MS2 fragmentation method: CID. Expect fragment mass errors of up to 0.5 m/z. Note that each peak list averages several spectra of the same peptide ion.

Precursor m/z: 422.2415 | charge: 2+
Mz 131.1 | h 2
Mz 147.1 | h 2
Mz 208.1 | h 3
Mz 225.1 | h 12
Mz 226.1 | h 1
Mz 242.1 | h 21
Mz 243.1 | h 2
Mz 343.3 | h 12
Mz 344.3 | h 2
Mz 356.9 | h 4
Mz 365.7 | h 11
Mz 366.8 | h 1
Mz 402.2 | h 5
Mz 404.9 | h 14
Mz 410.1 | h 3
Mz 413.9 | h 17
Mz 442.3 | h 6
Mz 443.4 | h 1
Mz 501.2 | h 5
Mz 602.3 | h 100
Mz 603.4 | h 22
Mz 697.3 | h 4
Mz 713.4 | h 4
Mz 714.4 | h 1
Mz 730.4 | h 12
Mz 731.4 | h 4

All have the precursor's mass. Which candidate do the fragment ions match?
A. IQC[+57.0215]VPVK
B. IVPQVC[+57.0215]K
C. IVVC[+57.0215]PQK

The answer is IQC[+57.0215]VPVK, option A. Matched b and y ion counts: 10 for A, 4 for B and 4 for C.

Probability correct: 99%
Peaks accounted for:
- y(1), 147.1
- b(2)-NH3, 225.1
- b(2), 242.1
- y(3), 343.3
- y(6)^2+, 365.7
- b(3), 402.2
- y(4), 442.3
- y(4) isotope, 443.4
- b(4), 501.2
- y(5), 602.3
- y(5) isotope, 603.4
- b(6), 697.3
- y(6)-NH3, 713.4
- y(6)-NH3 isotope, 714.4
- y(6), 730.4
- y(6) isotope, 731.4